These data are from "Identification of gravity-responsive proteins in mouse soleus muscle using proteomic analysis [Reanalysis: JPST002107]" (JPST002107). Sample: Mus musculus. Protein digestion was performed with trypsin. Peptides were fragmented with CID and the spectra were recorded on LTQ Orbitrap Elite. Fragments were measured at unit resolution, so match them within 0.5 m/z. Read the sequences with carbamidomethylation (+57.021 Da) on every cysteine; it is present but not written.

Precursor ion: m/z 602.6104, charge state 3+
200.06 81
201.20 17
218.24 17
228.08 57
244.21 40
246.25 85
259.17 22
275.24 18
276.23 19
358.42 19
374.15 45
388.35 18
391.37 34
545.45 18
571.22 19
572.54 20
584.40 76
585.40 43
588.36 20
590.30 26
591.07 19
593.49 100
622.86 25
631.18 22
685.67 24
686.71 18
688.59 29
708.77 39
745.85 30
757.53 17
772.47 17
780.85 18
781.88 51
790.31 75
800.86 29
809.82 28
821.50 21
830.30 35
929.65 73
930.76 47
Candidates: {"NICYVITHGDAK[Carbamyl]DQE": 0.30, "something unlisted": 0.70}
Neutral mass: 1804.809 Da
Matched peaks: 200.06: a2; 790.31: y13++; 228.08: b2; 708.77: b12++; 830.30: b14++; 391.37: y3; 622.86: b11++; 259.17: y2-NH3; 276.23: y2; 388.35: b3; 780.85: y13-H2O++